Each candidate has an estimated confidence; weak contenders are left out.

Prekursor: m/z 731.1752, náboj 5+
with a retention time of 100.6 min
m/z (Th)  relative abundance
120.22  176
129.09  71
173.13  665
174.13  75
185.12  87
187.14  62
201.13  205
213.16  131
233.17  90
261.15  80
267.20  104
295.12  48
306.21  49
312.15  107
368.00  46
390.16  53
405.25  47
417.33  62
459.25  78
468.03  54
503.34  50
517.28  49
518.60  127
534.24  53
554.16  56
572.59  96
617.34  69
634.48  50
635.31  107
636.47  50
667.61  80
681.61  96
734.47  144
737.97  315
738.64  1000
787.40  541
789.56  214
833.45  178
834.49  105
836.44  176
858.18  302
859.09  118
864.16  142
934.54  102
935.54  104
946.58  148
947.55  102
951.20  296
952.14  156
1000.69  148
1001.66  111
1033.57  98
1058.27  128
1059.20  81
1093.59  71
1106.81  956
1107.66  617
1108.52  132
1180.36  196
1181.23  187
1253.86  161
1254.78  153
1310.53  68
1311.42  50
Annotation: 120.22 [Imm-F]; 173.13 [a2]; 185.12 [b4^2]; 201.13 [b2]; 368.00 [b7^2]; 459.25 [y4-NH3]; 468.03 [b9^2]; 517.28 [b10^2]; 634.48 [y15^3]; 667.61 [y16^3]; 681.61 [y11^2]; 734.47 [b7]; 737.97 [y12^2 or y18^3]; 787.40 [y19^3]; 789.56 [y13^2]; 836.44 [y20^3]; 858.18 [y14^2]; 934.54 [b9]; 951.20 [y15^2]; 1000.69 [y16^2]; 1033.57 [b10]; 1058.27 [y17^2]; 1106.81 [y18^2]; 1180.36 [y19^2]; 1253.86 [y20^2]; 1310.53 [y21^2]
Plausible peptides:
1) TVPAHVETVVLFFPDVWHCLPTRSEWETLSR, 0.98
Theoretical neutral mass: 3650.8344 Da | Bond coverage: 14 of 30 | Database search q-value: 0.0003 | Residues the ladder does not order: T1-V2, P3-A4, H5-E7, T8-V9, C19-L20, P21-R31

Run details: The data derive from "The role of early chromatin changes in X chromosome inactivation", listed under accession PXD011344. The sample originates from Mus musculus. Conditions of this sample: strain: TX1072 female embryonic stem cell line or derived clone; material: embryonic stem cell nuclear extract; extract: anti-FLAG immunoprecipitation, on-bead digest. Proteolysis: trypsin. These are HCD spectra acquired on Orbitrap Fusion. Fragment masses are of low resolution, good to about 0.5 m/z.